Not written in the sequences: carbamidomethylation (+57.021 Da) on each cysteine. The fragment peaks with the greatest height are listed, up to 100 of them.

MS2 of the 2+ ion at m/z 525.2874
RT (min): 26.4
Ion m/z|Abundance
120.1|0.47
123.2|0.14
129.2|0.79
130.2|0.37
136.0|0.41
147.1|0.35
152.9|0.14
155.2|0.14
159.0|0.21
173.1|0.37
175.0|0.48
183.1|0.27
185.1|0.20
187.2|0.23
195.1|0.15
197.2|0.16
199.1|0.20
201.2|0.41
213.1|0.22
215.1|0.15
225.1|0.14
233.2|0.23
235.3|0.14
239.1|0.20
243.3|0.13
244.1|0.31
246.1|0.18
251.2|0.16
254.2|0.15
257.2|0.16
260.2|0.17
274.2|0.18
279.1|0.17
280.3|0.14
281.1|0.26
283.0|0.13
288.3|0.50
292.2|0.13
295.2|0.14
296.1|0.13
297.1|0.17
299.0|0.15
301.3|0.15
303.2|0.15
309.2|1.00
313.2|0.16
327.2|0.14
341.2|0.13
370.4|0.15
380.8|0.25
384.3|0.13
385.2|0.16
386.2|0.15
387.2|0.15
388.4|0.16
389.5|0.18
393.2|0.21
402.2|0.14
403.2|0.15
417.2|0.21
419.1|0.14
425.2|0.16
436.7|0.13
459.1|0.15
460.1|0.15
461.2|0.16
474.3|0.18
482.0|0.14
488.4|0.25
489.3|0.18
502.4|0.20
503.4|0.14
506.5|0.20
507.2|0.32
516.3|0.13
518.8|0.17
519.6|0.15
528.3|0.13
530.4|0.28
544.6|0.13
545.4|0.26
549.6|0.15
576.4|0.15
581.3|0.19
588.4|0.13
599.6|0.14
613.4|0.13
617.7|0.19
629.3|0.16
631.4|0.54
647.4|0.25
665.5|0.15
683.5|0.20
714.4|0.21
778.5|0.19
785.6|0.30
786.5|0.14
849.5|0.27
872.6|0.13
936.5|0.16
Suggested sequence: LSAM(ox)TIELR
ID confidence: 99%
Modified residues: oxidation on M4 | Chemical formula: C44H80N12O15S | Theoretical neutral mass: 1048.5587 Da | Error: +1.5 ppm | Explained intensity: 21% | Backbone bonds with an ion: 8 of 8 | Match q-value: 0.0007 | Source protein: 3-phosphoshikimate 1-carboxyvinyltransferase (aroA, P57396) | Protein positions: 346-354 | Observed mass: 1048.560 Da
Explained peaks:
m/z 173.1: a2
m/z 175.0: y1
m/z 183.1: b2-H2O
m/z 201.2: b2
m/z 244.1: a3
m/z 254.2: b3-H2O
m/z 288.3: y2
m/z 417.2: y3
m/z 516.3: parent-H2O^2
m/z 530.4: y4
m/z 613.4: y5-H2O
m/z 631.4: y5
m/z 778.5: y6
m/z 849.5: y7
m/z 936.5: y8

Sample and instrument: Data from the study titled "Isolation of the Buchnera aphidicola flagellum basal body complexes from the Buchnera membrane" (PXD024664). The sample is from Buchnera aphidicola str. APS (Acyrthosiphon pisum). Conditions of this sample: strain: APS (symbiont of Acyrthosiphon pisum); material: Buchnera cells isolated from pea aphids; host: Acyrthosiphon pisum line LSR1, 4th instar. Peptides were produced with trypsin as the protease. Spectrometer: Orbitrap Fusion. Low-resolution MS/MS; allow 0.5 m/z on fragment masses.